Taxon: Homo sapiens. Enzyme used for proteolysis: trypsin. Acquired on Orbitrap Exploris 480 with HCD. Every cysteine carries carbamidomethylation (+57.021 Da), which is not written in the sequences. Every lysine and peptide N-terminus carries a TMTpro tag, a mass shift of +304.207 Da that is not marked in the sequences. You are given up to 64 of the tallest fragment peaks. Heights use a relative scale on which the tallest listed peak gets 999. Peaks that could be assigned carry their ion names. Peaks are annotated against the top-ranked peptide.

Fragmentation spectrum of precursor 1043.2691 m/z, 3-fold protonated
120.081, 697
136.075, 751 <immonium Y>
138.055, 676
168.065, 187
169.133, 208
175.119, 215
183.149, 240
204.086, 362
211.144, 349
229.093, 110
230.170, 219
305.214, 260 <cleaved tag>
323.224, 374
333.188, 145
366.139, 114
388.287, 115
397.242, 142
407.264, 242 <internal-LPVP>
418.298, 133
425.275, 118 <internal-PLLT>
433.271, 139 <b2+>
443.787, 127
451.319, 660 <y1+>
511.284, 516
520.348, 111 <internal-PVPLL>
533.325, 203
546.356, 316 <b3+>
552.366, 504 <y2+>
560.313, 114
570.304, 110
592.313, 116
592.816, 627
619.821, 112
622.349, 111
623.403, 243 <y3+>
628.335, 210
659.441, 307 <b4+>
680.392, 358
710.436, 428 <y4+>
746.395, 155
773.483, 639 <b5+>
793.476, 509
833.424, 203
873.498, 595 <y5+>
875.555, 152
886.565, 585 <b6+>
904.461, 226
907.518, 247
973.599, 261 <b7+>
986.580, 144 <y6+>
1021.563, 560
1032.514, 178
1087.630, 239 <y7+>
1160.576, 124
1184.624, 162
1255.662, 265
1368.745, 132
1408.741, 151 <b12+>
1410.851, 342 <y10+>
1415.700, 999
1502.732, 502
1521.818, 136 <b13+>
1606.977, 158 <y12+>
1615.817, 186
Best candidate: GAILNISSGSGM(ox)LPVPLLTIYSATK
Conf.: 99%
Mods: oxidation on M12 | Bonds covered: 16 of 24 | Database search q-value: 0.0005 | Protein's organism: Homo sapiens | Precursor neutral mass: 3126.785 Da | Order taken from the database: G1-A2, S8-M12, P14-V15, P16-L18
Probably mixed in: IDFLNNYALFLSPSAQQASWQVSAR (3+, m/z 1044.21): 175.12 = y1+, 333.19 = y3+, 533.33 = b2+, 560.31 = y5+, 680.39 = b3+, 746.40 = y6+, 793.48 = b4+, 833.42 = y7+, 904.46 = y8+, 907.52 = b5+, 1021.56 = b6+, 1032.51 = y9+, 1160.58 = y10+, 1184.62 = b7+, 1255.66 = b8+, 1368.75 = b9+, 1415.70 = y13+, 1502.73 = y14+, 1615.82 = y15+